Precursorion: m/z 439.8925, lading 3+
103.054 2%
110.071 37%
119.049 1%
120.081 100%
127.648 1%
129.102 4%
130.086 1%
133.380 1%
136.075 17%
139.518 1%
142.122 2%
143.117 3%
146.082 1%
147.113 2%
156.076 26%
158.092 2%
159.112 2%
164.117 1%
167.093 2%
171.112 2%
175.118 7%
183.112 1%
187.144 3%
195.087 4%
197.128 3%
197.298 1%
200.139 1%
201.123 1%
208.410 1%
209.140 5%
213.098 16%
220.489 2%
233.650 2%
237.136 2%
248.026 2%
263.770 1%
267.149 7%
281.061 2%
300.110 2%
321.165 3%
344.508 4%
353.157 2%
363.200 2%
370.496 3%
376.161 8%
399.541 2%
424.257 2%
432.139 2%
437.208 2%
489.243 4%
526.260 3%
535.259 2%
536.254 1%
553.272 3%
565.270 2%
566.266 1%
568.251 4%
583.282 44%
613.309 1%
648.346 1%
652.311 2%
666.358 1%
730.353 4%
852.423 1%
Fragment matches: immonium H = 110.071 | y(1) = 156.076 | immonium Y = 136.075 | y(2) = 213.098 | y(3) = 376.161 | y(4) = 489.243 | y(2)-H2O = 195.087 | b(2)-H2O = 197.128 | b(5) = 553.272 | a(2) = 187.144 | b(5)-H2O = 535.259 | int TNH = 353.157 | y(5) = 652.311 | y(7) = 852.423 | b(6)-H2O = 648.346 | b(6) = 666.358
Call: LTNHSLYLYGH - 0.99
PTMs: none | Chemical formula: C61H88N16O17 | Theoretical neutral mass: 1316.6513 Da | Cleavages seen: 7 of 10 | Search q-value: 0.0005 | Protein match: Ferric uptake regulation protein (fur, P0A9B1) | Location: 122-132 | Specificity: one end was not made by the enzyme | Residues the ladder does not order: L1-H4

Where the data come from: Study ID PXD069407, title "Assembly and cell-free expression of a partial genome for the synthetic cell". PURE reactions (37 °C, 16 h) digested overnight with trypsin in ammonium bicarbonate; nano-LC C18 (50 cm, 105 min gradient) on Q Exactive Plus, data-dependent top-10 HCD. Conditions of this sample: material: cell-free expression reaction (PURE system); time: 16 h at 37 °C; extract: tryptic digest. The digest was prepared with trypsin.